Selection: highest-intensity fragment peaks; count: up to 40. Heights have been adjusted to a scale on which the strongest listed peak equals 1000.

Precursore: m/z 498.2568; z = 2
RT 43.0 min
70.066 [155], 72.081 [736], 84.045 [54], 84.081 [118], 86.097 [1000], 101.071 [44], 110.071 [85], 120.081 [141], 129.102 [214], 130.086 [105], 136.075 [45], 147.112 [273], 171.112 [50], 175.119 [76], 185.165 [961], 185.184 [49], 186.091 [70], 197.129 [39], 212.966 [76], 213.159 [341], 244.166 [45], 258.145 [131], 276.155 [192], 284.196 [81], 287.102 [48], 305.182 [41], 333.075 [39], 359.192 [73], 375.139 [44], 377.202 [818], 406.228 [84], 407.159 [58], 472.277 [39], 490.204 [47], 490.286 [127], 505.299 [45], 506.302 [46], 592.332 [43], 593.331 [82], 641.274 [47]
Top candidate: VLAAC[+47.9847]LTEK
Chance of being right: 0.90
Mods: trioxidation on C5; Calculated mass: 994.5005 Da; Precursor mass error: -1.5 ppm; Intensity explained: 79%; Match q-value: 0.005; Precursor neutral mass: 994.499 Da; Order not fixed by the main ion series: V1-L2
Fragment matches: Imm-L/I at 86.097, a2+ at 185.165, y3+ at 377.202, Imm-V at 72.081, b2+ at 213.159, y1+ at 147.112, y1-H2O+ at 129.102, y2+ at 276.155, y2-H2O+ at 258.145, y4+ at 490.286, Imm-K-NH3 at 84.081, y1-NH3+ at 130.086, b3+ at 284.196, y3-H2O+ at 359.192, int LAAC[+47.9847] at 407.159, Imm-E-H2O at 84.045, y5+ at 641.274, y4-H2O+ at 472.277

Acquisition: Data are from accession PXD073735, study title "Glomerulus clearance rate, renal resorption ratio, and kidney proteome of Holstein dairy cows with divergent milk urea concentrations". The sample is from Bos taurus. Sample conditions: strain: German Holstein; material: kidney cortex and medulla; medium: total mixed ration, 15% crude protein. Digestion protease: trypsin. Source instrument: Q Exactive HF.